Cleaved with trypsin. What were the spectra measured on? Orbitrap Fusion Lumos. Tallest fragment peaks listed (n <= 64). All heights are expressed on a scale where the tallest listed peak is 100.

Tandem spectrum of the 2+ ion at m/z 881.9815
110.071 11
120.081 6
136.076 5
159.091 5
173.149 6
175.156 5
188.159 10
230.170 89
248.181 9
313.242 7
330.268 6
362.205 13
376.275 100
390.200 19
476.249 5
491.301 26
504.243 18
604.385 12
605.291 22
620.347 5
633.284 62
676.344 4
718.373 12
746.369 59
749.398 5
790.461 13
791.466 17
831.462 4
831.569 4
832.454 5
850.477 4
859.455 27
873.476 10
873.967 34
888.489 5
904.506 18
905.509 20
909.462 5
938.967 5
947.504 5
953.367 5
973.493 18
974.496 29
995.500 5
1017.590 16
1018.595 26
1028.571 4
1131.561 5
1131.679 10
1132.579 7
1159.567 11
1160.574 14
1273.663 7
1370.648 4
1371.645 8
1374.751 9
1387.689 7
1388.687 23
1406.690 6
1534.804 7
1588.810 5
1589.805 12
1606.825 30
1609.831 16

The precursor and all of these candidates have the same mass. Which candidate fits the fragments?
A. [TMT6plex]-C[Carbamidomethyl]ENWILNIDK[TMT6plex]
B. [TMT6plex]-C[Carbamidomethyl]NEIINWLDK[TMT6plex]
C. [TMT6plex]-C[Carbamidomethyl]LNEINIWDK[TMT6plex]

Option B.

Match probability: 99%
Assigned peaks:
imm W	159.091
whole tag	230.170
a1+	362.205
y1+	376.275
b1+	390.200
a2+	476.249
y2+	491.301
b2+	504.243
y3+	604.385
a3+	605.291
b3+	633.284
a4+	718.373
b4+	746.369
y4+	790.461
a5+	831.462
b5+	859.455
y5+	904.506
y5+ iso1	905.509
b6+	973.493
y6+	1017.590
b7+	1159.567
b7+ iso1	1160.574
b9-NH3+	1370.648
b9+	1387.689